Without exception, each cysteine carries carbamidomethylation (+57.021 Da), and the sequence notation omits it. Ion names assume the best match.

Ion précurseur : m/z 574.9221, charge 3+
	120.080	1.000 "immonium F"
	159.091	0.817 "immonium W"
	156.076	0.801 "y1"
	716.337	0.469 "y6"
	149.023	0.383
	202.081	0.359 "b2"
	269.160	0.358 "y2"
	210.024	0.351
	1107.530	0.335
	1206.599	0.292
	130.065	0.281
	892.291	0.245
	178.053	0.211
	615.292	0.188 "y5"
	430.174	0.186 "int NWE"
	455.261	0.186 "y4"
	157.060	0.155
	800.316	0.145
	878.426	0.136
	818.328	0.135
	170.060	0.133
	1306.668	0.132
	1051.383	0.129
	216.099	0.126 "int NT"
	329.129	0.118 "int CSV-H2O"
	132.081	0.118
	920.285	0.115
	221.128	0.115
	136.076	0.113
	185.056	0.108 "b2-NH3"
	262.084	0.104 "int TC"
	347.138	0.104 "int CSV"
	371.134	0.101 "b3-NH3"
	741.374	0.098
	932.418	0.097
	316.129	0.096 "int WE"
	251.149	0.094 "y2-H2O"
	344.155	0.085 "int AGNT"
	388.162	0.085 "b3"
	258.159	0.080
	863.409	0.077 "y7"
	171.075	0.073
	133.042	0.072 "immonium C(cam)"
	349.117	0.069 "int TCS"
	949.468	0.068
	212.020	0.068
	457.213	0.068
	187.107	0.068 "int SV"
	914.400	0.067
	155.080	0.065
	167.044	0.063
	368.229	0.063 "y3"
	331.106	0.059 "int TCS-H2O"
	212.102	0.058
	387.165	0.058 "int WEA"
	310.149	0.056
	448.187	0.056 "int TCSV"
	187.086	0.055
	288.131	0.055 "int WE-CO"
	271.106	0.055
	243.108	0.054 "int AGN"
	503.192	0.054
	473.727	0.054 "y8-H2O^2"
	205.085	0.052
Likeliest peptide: SNWEAGNTFTCSVLH
Estimated confidence: 99%
Not ruled out: nothing close
Modifications: only the fixed ones | Theoretical neutral mass: 1721.7468 Da | Intensity explained: 57% | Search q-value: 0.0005 | Neutral mass: 1721.744 Da | Stretches of unproven order: S1-N2, E4-T8

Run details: The sample was prepared from Mus musculus. Sample details: strain: C57BL/6J; material: testis; time: 8 weeks of age; extract: calmodulin immunoprecipitation eluate. The protease here was trypsin. Spectra from Q Exactive HF. Processing: isotope clusters collapsed and converted to charge 1; other peaks left as measured.